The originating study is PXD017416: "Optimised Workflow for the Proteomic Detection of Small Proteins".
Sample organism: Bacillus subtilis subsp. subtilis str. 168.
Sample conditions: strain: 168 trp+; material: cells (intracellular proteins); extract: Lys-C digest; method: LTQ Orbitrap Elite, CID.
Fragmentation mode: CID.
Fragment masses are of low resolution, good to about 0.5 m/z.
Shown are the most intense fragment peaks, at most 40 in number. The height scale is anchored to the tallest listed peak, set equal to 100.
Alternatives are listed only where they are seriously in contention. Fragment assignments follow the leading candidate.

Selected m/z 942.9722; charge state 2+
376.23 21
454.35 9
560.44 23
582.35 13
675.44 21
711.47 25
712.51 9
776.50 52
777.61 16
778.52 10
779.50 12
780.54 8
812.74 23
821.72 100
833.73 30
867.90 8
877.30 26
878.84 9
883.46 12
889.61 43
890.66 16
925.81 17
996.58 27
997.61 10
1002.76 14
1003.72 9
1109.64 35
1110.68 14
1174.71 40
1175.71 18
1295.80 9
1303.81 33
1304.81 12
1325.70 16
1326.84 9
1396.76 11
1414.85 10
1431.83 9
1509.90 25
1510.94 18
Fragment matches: y(3) at 376.23 | y(5) at 560.44 | y(6) at 675.44 | y(7) at 776.50 | y(8) at 889.61 | y(9) at 1002.76 | y(11) at 1174.71 | y(12) at 1303.81 | y(13) at 1431.83 | y(15)(2+) at 821.72 | b(5) at 454.35 | b(6) at 582.35 | b(7) at 711.47 | b(9) at 883.46 | b(10) at 996.58 | b(11) at 1109.64 | b(13) at 1325.70 | b(14) at 1396.76 | b(15) at 1509.90 | b(16)(2+) at 833.73 | y(13)-NH3 at 1414.85 | y(15)-H2O(2+) at 812.74 | b(17)-H2O(2+) at 867.90 | b(7) isotope at 712.51 | y(7) isotope at 777.61 | y(8) isotope at 890.66 | b(10) isotope at 997.61 | y(9) isotope at 1003.72 | b(11) isotope at 1110.68 | y(11) isotope at 1175.71 | y(12) isotope at 1304.81 | b(13) isotope at 1326.84 | b(15) isotope at 1510.94
Assignment: AGDPLQEGDIITDAIRSN - high
PTMs: none
Elemental formula: C78H129N23O31
Explained intensity: 89%
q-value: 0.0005
Protein: Putative sensory transducer protein YfmS (yfmS, O06477)
Residues: 58-75
Specificity: one end was not made by the enzyme
Order not fixed by the main ion series: A1-D3, P4-L5, G8-D9, S17-N18